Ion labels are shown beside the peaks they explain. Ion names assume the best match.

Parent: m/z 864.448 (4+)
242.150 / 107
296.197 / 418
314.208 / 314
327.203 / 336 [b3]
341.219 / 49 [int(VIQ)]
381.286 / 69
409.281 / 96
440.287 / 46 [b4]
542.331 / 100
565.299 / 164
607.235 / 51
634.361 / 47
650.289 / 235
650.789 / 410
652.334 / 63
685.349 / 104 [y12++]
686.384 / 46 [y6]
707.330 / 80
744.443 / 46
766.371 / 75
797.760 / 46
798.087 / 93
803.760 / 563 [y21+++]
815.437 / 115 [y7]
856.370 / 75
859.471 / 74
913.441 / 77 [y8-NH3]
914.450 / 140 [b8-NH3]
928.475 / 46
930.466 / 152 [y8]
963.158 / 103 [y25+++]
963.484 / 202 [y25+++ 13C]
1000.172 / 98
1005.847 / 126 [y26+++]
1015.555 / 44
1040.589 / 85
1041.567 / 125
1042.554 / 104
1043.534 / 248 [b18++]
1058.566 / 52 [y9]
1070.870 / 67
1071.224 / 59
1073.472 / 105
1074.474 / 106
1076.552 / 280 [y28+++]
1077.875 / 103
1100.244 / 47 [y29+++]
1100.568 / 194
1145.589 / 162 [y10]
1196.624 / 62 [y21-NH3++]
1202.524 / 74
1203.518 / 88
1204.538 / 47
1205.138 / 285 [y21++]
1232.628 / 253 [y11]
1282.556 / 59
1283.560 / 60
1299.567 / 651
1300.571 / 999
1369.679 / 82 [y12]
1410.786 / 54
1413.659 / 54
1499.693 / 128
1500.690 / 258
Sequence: [Carbamidomethyl]-VAVIQFSEDPRVEFLLNAHSSKDEVQNAVR
Posterior probability: 0.35
Observed mass: 3453.763 Da

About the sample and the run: Sample from Sus scrofa domesticus. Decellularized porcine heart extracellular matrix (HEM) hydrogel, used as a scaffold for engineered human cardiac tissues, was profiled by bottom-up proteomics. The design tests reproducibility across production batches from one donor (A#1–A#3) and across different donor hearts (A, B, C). The sample: material: decellularized heart extracellular matrix hydrogel. Cleavage enzyme: trypsin. Instrument: Q Exactive HF, HCD.